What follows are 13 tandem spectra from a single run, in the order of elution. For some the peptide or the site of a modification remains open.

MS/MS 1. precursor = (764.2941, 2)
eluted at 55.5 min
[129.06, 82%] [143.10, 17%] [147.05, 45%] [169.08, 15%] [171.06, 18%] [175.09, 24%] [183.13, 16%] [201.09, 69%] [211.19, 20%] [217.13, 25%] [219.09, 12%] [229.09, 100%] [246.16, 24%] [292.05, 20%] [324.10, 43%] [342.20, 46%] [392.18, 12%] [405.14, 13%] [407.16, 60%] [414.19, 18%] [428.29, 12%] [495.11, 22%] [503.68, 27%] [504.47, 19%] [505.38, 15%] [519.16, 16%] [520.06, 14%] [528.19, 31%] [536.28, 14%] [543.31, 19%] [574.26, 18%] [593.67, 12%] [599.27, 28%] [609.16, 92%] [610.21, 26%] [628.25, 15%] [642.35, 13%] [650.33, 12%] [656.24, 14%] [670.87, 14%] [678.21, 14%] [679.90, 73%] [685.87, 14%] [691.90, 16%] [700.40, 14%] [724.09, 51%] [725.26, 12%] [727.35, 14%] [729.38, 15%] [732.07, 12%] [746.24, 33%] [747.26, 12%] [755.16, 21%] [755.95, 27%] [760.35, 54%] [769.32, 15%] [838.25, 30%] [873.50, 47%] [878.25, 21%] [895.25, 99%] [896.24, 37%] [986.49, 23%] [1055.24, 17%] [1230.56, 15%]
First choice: EVLMC(+57.02)GNN(+0.98)NC(+57.02)C(+57.02)R
Probability: 65%
Other contenders: EVLMC(+57.02)GNNN(+0.98)C(+57.02)C(+57.02)R (30%)
From protein: DNA (cytosine-5)-methyltransferase 3A (Dnmt3a, O88508)
Protein positions: 541-552
What each peak is, taking the likeliest candidate: 175.09 (y1), 495.11 (y3), 609.16 (y4), 724.09 (y5), 838.25 (y6), 895.25 (y7), 1055.24 (y8), 528.19 (y8^2), 593.67 (y9^2), 650.33 (y10^2), 229.09 (b2), 342.20 (b3), 878.25 (y7-17), 324.10 (b3-18), 201.09 (a2), 755.16 (parent-18^2), 610.21 (y4+i), 725.26 (y5+i), 896.24 (y7+i)

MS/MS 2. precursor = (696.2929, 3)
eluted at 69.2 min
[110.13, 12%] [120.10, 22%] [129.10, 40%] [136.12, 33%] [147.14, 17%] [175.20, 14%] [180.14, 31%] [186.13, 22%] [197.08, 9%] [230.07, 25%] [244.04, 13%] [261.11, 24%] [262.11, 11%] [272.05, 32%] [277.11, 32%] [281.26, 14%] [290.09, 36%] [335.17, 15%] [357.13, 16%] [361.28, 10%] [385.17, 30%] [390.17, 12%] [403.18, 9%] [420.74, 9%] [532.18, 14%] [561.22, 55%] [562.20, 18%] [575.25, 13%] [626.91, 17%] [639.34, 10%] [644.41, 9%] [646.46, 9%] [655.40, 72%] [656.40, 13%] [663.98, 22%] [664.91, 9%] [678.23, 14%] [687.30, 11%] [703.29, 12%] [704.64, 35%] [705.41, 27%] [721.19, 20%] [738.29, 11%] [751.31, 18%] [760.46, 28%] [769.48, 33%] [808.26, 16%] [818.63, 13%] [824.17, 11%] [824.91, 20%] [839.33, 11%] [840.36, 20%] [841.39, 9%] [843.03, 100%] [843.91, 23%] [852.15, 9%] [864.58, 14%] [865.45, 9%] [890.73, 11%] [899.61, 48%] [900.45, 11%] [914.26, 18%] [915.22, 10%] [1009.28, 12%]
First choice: EC(+57.02)IFEVGKN(+0.98)GGSSC(+57.02)PEC(+57.02)R
Probability: 95%
Mods: carbamidomethylation on C2, deamidation on N9, carbamidomethylation on C14 and carbamidomethylation on C17
Bond coverage: 12 of 17
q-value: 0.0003
From protein: E3 ubiquitin-protein ligase TRIM21 (Trim21, Q62191)
Protein positions: 42-59
Residues the ladder does not order: E1-C2, K8-N9, G10-S12, P15-E16
What each peak is: 175.20 (y1), 335.17 (y2), 561.22 (y4), 281.26 (y4^2), 721.19 (y5), 361.28 (y5^2), 808.26 (y6), 1009.28 (y9), 626.91 (y11^2), 655.40 (y12^2), 704.64 (y13^2), 769.48 (y14^2), 843.03 (y15^2), 899.61 (y16^2), 290.09 (b2), 403.18 (b3), 703.29 (y5-18), 272.05 (b2-18), 385.17 (b3-18), 532.18 (b4-18), 760.46 (y14-18^2 or b6-18), 120.10 (imm F), 562.20 (y4+i)

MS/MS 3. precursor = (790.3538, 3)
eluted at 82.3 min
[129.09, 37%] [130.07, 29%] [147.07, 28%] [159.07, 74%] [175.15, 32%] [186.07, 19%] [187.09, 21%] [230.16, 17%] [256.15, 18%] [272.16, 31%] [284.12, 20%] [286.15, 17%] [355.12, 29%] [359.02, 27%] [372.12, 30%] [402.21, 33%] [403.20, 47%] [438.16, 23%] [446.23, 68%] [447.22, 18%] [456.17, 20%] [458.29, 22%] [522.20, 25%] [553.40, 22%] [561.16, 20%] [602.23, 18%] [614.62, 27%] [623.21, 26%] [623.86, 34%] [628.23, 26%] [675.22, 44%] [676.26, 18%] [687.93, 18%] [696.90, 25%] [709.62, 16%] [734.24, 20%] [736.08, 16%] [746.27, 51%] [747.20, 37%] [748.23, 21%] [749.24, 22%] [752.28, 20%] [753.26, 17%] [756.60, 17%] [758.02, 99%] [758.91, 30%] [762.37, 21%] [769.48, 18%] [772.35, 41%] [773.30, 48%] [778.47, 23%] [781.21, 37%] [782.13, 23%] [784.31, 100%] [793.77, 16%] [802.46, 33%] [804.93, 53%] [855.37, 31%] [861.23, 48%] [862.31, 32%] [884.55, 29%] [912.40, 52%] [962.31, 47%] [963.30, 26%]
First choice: QGWTEYTKEPWTDANDSPSR with an M+1 precursor
Probability: 99%
Mods: none
Bond coverage: 15 of 19
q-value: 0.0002
From protein: Cytoplasmic dynein 2 intermediate chain 1 (Dync2i1, Q8C761)
Protein positions: 384-403
Residues the ladder does not order: Q1-G2, T4-E5, P10-W11, P18-S19
What each peak is: 175.15 (y1), 359.02 (y3), 446.23 (y4), 561.16 (y5), 675.22 (y6), 746.27 (y7), 861.23 (y8), 962.31 (y9), 623.21 (y11^2), 687.93 (y12^2), 752.28 (y13^2), 802.46 (y14^2), 186.07 (b2), 372.12 (b3), 602.23 (b5), 355.12 (b3-17), 456.17 (b4-17), 784.31 (parent-18^3), 159.07 (imm W), 447.22 (y4+i), 676.26 (y6+i), 862.31 (y8+i), 963.30 (y9+i)

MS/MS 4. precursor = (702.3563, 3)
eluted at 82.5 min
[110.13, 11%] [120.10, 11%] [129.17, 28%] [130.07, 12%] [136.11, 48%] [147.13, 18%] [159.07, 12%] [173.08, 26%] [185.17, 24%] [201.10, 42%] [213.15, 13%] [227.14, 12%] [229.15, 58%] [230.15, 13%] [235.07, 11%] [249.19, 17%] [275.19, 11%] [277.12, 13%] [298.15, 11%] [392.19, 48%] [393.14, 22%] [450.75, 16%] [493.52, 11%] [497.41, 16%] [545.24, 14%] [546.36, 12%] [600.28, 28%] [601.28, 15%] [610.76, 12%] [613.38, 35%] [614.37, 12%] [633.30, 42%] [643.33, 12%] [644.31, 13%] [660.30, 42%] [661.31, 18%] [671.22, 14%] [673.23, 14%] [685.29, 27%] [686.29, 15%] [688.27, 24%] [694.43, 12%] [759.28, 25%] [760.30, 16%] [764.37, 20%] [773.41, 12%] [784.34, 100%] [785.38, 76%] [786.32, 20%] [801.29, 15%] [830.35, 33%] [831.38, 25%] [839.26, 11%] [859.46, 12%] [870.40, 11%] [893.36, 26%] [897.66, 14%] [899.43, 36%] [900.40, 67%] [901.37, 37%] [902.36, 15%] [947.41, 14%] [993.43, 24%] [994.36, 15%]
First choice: IVKDGEEEIVYAVDFNHK
Probability: 90%
Mods: none
Bond coverage: 8 of 17
Residues the ladder does not order: I1-V2, K3-E8, I9-V10, F15-H17
What each peak is: 147.13 (y1), 545.24 (y4), 660.30 (y5), 759.28 (y6), 830.35 (y7), 993.43 (y8), 497.41 (y8^2), 947.41 (y16^2), 213.15 (b2), 900.40 (b8), 450.75 (b8^2), 185.17 (a2), 110.13 (imm H), 120.10 (imm F), 136.11 (imm Y), 661.31 (y5+i), 760.30 (y6+i), 901.37 (b8+i), 994.36 (y8+i)

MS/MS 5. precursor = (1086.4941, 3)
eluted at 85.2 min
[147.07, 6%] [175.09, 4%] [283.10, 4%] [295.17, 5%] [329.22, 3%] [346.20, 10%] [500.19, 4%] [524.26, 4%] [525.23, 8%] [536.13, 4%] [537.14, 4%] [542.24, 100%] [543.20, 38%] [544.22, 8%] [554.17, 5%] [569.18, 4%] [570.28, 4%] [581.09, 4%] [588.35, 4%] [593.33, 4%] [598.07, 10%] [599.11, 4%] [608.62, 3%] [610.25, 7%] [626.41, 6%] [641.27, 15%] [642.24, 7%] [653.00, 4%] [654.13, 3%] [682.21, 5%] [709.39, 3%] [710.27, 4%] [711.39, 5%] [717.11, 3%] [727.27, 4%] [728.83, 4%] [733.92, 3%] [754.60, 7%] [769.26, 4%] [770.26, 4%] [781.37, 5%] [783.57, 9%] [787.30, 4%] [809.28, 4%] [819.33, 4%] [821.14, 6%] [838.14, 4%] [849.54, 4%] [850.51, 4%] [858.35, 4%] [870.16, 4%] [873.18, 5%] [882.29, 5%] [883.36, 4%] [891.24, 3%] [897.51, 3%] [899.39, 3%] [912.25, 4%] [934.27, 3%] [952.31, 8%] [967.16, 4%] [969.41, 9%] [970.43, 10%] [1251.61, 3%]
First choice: MGSSGC(+57.02)SGNNPVASEAGDGAQAGPGASQLVPVGNR with an M+1 precursor
Probability: 90%
Mods: carbamidomethylation on C6
Bond coverage: 10 of 34
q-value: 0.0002
From protein: TPR and ankyrin repeat-containing protein 1 (Trank1, Q8BV79)
Protein positions: 804-838
Residues the ladder does not order: M1-N9, P11-A22, P24-A26, S27-Q28, P31-V32, G33-N34
What each peak is: 175.09 (y1), 346.20 (y3), 542.24 (y5), 641.27 (y6), 754.60 (y7), 969.41 (y9), 598.07 (y12^2), 1251.61 (y13), 838.14 (b9), 952.31 (b10), 524.26 (y5-18), 934.27 (b10-18), 543.20 (y5+i), 642.24 (y6+i)

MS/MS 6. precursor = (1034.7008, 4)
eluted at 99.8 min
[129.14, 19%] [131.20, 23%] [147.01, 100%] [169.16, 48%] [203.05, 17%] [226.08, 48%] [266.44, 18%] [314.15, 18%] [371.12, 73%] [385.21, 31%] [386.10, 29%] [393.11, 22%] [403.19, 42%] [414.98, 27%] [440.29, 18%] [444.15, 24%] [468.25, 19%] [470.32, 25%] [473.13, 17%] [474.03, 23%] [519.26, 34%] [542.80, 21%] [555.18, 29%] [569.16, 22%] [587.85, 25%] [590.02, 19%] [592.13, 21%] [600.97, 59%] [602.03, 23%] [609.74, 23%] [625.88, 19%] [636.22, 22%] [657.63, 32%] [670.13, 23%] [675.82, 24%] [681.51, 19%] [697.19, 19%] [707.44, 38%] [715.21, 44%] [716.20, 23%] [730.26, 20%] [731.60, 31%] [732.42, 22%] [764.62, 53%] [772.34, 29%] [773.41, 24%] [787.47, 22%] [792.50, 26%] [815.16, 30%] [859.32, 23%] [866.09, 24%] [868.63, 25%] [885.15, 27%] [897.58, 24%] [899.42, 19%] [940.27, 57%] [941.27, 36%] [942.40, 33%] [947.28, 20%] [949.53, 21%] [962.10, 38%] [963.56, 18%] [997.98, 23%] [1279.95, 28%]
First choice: C(+57.02)PPLSC(+57.02)PQPVLTPGDC(+57.02)C(+57.02)PQC(+57.02)PDAPADC(+57.02)PQSGNMVPVR with an M+1 precursor
Probability: 90%
Mods: carbamidomethylation on C1, carbamidomethylation on C6, carbamidomethylation on C16, carbamidomethylation on C17, carbamidomethylation on C20 and carbamidomethylation on C27
Bond coverage: 10 of 36
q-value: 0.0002
From protein: Kielin/chordin-like protein (Kcp, Q3U492)
Protein positions: 641-677
Residues the ladder does not order: C1-L4, C6-Q8, V10-T12, P13-C27, P28-Q29, G31-M33, P35-R37
What each peak is: 371.12 (y3), 470.32 (y4), 772.34 (y7), 859.32 (y8), 542.80 (y10^2), 468.25 (b4), 555.18 (b5), 940.27 (b8), 519.26 (b9^2), 675.82 (b12^2), 697.19 (b6-18 or y6-18), 715.21 (b6 or y6), 941.27 (b8+i)

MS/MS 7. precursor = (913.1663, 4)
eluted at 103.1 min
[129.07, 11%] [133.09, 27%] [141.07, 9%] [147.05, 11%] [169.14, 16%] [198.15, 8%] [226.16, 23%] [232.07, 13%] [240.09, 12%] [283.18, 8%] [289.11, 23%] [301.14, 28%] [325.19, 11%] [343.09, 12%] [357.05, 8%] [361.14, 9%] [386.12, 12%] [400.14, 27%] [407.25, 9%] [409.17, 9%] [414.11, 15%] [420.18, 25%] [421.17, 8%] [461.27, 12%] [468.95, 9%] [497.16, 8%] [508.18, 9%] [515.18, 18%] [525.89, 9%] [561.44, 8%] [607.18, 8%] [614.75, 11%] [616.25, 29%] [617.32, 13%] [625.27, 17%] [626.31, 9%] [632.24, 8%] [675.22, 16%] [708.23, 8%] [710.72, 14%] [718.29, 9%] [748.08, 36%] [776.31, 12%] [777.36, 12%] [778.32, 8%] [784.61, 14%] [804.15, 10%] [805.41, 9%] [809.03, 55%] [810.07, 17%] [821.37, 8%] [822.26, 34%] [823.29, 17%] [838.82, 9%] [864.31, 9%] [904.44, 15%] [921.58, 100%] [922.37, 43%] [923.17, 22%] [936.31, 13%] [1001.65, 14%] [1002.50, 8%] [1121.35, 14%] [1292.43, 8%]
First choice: N(+0.98)GQITC(+57.02)FVEAC(+57.02)QPAAC(+57.02)PQPVKVEGAC(+57.02)C(+57.02)PVC(+57.02)LK
Probability: 95%
Mods: deamidation on N1, carbamidomethylation on C6, carbamidomethylation on C11, carbamidomethylation on C16, carbamidomethylation on C26, carbamidomethylation on C27 and carbamidomethylation on C30
Bond coverage: 15 of 31
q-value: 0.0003
From protein: Peroxidasin homolog (Pxdn, Q3UQ28)
Protein positions: 1437-1468
Residues the ladder does not order: N1-Q3, V8-Q12, P13-A15, P17-Q18, P19-K21, V22-A25, P28-V29, C30-L31
What each peak is: 147.05 (y1), 420.18 (y3), 616.25 (y5), 776.31 (y6), 936.31 (y7), 1292.43 (y11), 809.03 (y14^2), 921.58 (y16^2), 614.75 (y16^3), 1001.65 (y17^2), 748.08 (y20^3), 301.14 (b3), 414.11 (b4), 515.18 (b5), 675.22 (b6), 822.26 (b7), 129.07 (y1-18), 283.18 (b3-18), 497.16 (b5-18), 386.12 (a4), 1121.35 (b10 or y20^2), 421.17 (y3+i), 617.32 (y5+i), 823.29 (b7+i)

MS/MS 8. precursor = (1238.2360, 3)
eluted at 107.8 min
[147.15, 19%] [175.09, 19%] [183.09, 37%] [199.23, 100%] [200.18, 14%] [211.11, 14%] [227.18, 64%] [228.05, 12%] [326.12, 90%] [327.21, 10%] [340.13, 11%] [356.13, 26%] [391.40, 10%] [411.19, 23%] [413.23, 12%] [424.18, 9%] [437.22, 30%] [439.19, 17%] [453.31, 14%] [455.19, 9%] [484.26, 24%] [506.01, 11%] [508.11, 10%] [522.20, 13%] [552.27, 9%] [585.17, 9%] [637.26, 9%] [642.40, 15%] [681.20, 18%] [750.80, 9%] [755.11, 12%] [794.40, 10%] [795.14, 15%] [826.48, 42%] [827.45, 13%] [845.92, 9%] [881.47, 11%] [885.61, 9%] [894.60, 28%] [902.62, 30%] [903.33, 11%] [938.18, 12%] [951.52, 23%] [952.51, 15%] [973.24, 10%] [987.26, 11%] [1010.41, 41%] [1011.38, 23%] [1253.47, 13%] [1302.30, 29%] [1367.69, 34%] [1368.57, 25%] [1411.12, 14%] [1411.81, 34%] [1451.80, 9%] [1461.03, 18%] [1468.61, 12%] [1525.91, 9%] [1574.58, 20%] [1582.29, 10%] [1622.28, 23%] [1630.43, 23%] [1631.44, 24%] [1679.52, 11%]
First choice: LLEPLDLSGGDEDEGEAAGGPRGDNAS(+79.97)PSPSGTPLVR
Probability: 90%
Mods: phosphorylation on S27
Bond coverage: 16 of 36
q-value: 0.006
Residues the ladder does not order: G9-D11, E12-A17, P21-S27, P28-S29, P30-S31, G32-T33, P34-V36
What each peak is: 175.09 (y1), 484.26 (y4), 642.40 (y6), 826.48 (y8), 1010.41 (y10), 506.01 (y10^2), 894.60 (y17^2), 951.52 (y19^2), 987.26 (y20^2), 1302.30 (y26^2), 1574.58 (y32^2), 1679.52 (y34^2), 227.18 (b2), 356.13 (b3), 453.31 (b4), 681.20 (b6), 794.40 (b7), 881.47 (b8), 902.62 (y19-98^2), 938.18 (y20-98^2), 1367.69 (y29-98^2), 1411.12 (y30-98^2), 199.23 (a2), 845.92 (y16^2 or y17-98^2), 1630.43 (y34-98^2 or y33^2), 827.45 (y8+i), 1011.38 (y10+i)

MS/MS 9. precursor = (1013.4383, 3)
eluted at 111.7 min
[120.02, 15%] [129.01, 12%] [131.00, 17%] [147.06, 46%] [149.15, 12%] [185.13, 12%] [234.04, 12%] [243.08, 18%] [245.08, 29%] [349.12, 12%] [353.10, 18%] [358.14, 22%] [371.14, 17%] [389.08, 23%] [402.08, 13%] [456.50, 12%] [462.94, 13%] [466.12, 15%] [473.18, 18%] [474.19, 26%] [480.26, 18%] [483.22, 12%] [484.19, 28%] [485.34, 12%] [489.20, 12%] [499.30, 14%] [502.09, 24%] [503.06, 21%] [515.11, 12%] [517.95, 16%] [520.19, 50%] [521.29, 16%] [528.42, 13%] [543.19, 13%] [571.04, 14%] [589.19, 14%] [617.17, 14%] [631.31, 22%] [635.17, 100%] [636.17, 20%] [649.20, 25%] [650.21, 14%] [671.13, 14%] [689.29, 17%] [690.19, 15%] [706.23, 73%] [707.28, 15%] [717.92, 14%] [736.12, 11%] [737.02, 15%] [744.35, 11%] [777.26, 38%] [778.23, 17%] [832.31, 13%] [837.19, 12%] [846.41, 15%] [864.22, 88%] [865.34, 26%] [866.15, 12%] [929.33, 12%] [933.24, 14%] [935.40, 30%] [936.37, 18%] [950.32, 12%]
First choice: GSDELFSTC(+57.02)VSNGPFIMSSSASAAN(+0.98)GNDSK
Probability: 90%
Other contenders: GSDELFSTC(+57.02)VSNGPFIMSSSASAANGN(+0.98)DSK (5%)
Mods: carbamidomethylation on C9 and deamidation on N25
Bond coverage: 11 of 29
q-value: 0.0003
From protein: Polypyrimidine tract-binding protein 1 (Ptbp1, P17225)
Protein positions: 15-44
Residues the ladder does not order: G1-E4, L5-F6, S7-S20, G26-N27
What each peak is, taking the likeliest candidate: 147.06 (y1), 234.04 (y2), 349.12 (y3), 520.19 (y5), 635.17 (y6), 706.23 (y7), 777.26 (y8), 864.22 (y9), 935.40 (y10), 389.08 (b4), 649.20 (b6), 129.01 (y1-18), 617.17 (y6-18), 474.19 (a5), 502.09 (b5 or y5-18), 120.02 (imm F), 521.29 (y5+i), 636.17 (y6+i), 650.21 (b6+i), 707.28 (y7+i), 778.23 (y8+i), 865.34 (y9+i), 936.37 (y10+i)

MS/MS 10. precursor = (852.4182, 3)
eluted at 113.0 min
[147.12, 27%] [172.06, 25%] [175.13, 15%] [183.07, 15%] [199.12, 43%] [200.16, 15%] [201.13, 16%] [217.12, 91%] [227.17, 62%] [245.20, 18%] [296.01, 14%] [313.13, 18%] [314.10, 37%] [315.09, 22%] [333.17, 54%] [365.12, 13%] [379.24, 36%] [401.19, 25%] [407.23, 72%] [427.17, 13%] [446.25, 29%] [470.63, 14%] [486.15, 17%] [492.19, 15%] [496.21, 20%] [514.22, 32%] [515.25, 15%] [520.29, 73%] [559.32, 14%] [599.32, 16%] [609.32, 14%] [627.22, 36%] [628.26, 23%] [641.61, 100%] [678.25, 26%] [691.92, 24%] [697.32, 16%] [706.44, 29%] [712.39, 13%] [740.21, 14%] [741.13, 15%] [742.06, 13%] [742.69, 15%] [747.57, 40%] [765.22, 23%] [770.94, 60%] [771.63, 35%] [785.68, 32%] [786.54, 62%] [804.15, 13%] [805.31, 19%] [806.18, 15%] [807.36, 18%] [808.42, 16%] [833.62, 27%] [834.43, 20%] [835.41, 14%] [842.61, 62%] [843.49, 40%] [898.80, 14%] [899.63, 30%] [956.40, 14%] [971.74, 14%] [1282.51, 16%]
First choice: MLPESSLLLSTTPETFEKMEDR with an M+1 precursor
Probability: 90%
Mods: none
Bond coverage: 10 of 21
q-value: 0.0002
From protein: NACHT, LRR and PYD domains-containing protein 4F (Nlrp4f, Q66X05)
Protein positions: 267-288
Residues the ladder does not order: M1-L2, P3-L7, P13-F16, K18-D21
What each peak is: 175.13 (y1), 678.25 (y5), 807.36 (y6), 641.61 (y10^2), 691.92 (y11^2), 742.69 (y12^2), 785.68 (y13^2), 842.61 (y14^2), 898.80 (y15^2), 770.94 (y20^3), 245.20 (b2), 401.19 (y3-18), 833.62 (y14-18^2), 227.17 (b2-18), 627.22 (b6-18), 217.12 (a2), 314.10 (a3)

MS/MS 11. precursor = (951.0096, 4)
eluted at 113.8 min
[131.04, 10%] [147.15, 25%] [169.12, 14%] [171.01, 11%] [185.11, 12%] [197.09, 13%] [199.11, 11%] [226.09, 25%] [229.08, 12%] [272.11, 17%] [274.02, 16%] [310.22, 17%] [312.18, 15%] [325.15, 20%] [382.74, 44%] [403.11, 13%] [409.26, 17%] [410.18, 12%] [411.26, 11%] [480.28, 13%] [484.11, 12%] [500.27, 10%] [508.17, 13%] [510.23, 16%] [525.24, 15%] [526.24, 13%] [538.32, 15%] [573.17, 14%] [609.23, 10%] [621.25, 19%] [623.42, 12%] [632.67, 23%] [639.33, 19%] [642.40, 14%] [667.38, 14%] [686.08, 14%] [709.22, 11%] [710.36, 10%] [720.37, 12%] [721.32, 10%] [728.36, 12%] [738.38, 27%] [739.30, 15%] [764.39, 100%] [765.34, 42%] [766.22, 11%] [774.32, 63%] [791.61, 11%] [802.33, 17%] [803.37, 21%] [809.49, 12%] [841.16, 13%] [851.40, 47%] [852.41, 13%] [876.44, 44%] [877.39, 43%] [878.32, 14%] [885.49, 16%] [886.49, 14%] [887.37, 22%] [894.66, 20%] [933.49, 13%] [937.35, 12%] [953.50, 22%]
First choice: EVTPVLVAQTQSSGPQTSTTPQVLSPTITSPPNALPR with an M+1 precursor
Probability: 90%
Mods: none
Bond coverage: 8 of 36
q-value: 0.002
From protein: Cell division cycle protein 27 homolog (Cdc27, A2A6Q5)
Protein positions: 341-377
Residues the ladder does not order: E1-V2, T3-L6, Q9-T29, P32-L35, P36-R37
What each peak is: 272.11 (y2), 667.38 (y6), 764.39 (y7), 382.74 (y7^2), 851.40 (y8), 229.08 (b2), 639.33 (b6), 738.38 (b7), 809.49 (b8), 720.37 (b7-18), 739.30 (b7+i), 765.34 (y7+i), 852.41 (y8+i)

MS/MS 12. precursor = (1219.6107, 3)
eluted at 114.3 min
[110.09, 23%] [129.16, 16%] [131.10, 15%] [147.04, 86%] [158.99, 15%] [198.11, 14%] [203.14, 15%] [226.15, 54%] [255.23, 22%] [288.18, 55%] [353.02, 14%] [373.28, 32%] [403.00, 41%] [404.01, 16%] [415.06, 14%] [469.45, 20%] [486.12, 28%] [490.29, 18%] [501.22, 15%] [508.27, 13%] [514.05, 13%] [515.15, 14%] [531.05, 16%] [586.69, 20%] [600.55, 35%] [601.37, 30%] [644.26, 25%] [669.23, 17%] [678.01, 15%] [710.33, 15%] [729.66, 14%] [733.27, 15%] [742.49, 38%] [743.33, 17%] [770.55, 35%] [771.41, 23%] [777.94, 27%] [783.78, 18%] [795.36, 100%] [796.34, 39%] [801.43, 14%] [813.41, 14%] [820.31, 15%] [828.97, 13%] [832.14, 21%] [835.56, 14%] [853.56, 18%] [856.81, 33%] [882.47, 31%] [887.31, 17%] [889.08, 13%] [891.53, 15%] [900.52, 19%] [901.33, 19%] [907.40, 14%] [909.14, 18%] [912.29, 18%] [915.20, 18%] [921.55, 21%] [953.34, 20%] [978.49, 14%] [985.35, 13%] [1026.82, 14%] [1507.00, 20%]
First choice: SAPQFIPSNRVDTAASSSWLAGSC(+57.02)SPVSPPVVDLR with an M+1 precursor
Probability: 90%
Mods: carbamidomethylation on C24
Bond coverage: 6 of 34
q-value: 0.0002
From protein: Inhibitor of Bruton tyrosine kinase (Ibtk, Q6ZPR6)
Protein positions: 1089-1123
Residues the ladder does not order: S1-I6, P7-S18, W19-V27, P29-V32, L34-R35
What each peak is: 288.18 (y2), 403.00 (y3), 795.36 (y7), 882.47 (y8), 1507.00 (y29^2), 644.26 (b6), 909.14 (b18^2), 131.10 (a2), 404.01 (y3+i), 796.34 (y7+i)

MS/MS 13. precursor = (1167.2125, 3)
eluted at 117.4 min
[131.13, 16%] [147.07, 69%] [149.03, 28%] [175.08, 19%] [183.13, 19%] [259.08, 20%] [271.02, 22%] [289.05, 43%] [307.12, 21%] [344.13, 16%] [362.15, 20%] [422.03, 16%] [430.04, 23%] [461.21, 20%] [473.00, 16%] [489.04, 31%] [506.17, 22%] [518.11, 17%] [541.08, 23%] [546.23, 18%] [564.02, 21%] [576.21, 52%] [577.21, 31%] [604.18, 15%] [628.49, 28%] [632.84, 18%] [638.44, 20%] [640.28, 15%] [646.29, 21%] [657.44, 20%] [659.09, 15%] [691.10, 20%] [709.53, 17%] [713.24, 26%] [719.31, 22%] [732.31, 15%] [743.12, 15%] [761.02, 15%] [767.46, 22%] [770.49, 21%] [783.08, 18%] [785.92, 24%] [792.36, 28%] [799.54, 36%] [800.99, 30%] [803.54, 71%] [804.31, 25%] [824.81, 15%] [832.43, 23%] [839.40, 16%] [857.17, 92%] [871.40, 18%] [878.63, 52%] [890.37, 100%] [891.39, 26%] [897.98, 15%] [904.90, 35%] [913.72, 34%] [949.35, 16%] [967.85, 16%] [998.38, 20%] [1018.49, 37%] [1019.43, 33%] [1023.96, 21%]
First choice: NSC(+57.02)ISEEERDAYEELLTQAEIQSNISTVNR with an M+1 precursor
Probability: 80%
Other contenders: something else (20%)
What each peak is: 175.08 (y1), 289.05 (y2), 489.04 (y4), 576.21 (y5), 803.54 (y7), 890.37 (y8), 1018.49 (y9), 362.15 (b3), 691.10 (b6), 949.35 (b8), 646.29 (b11^2), 792.36 (b13^2), 857.17 (b14^2), 913.72 (b15^2), 891.39 (y8+i)

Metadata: The sample was sourced from Mus musculus. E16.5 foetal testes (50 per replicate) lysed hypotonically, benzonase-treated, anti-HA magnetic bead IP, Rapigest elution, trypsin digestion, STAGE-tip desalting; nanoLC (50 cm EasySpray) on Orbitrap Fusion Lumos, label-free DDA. The protease used was trypsin. Fragmentation was carried out by HCD, with Orbitrap Fusion Lumos as the instrument. MS2 resolution: low (0.5 m/z tolerance).